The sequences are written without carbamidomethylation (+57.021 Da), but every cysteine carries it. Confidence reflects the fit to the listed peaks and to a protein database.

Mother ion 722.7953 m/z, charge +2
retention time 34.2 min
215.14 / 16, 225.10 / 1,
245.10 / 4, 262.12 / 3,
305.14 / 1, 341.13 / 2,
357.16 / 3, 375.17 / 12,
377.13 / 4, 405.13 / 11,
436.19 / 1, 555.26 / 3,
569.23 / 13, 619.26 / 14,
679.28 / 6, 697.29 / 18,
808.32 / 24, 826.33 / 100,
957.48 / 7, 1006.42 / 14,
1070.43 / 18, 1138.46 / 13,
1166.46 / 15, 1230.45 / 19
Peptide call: HSQTDQEP[Oxidation]MCPV
ID confidence: tentative
Other candidates: HSQTDQEPM[Oxidation]CPV (tentative)
Protein: Collagen alpha-2(IV) chain (COL4A2, P08572) | Residues: 1495-1506 | Organism: Homo sapiens | Neutral mass: 1443.576 Da
Peak labels for the leading candidate:
215.14  y2
225.10  b2
245.10  int P[Oxidation]M
357.16  y3-H2O
375.17  y3
405.13  int P[Oxidation]MC
436.19  b4-H2O
569.23  b5
619.26  y5
679.28  b6-H2O
697.29  b6
808.32  b7-H2O
826.33  b7
1070.43  b9
1230.45  b10

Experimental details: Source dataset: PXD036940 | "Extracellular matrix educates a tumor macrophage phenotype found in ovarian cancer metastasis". The biological source of the sample is Homo sapiens. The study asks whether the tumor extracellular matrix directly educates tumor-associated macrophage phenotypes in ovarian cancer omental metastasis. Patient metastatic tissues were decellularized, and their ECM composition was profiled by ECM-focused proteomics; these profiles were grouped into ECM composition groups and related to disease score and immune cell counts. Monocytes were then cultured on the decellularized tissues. Recorded for this sample: clinical group: ovarian cancer metastasis; extract: ECM enrichment, urea solubilization, trypsin digest. Proteolytic enzyme: trypsin. Instrument used: Q Exactive.